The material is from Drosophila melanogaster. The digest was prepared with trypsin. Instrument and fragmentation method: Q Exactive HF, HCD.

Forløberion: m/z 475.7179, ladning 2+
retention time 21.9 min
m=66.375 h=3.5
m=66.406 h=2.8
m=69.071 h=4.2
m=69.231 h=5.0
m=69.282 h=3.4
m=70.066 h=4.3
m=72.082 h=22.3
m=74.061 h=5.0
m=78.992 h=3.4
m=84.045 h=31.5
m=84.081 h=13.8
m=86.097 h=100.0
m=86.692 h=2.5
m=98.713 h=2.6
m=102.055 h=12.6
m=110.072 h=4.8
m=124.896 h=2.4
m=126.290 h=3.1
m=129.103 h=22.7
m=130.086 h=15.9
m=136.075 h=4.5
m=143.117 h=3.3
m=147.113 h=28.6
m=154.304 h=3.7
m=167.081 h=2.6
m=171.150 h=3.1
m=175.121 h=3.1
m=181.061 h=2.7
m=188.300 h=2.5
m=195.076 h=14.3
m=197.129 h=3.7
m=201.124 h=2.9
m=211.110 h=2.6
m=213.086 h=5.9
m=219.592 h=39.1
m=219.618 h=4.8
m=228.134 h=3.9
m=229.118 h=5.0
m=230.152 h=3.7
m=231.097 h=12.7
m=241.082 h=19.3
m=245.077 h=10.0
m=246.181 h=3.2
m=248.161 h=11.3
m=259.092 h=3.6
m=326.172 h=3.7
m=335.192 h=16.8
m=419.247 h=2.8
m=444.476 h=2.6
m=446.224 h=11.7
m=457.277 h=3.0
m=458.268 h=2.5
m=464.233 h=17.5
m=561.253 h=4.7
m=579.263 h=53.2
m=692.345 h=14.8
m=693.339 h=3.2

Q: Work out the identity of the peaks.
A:
  74.061 T immonium
  84.045 E-H2O immonium
  84.081 K-NH3 immonium
  86.097 L/I immonium
  102.055 a1
  129.103 y1-H2O
  130.086 y1-NH3
  147.113 y1
  201.124 int. ID-CO
  229.118 int. ID
  230.152 y2-H2O
  231.097 a2
  241.082 b2-H2O
  245.077 int. DE
  248.161 y2
  259.092 b2
  335.192 y3
  446.224 y4-H2O
  464.233 y4
  561.253 y5-H2O
  579.263 y5
  692.345 y6

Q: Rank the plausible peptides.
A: EEIDESTK
Confidence: very high, 99%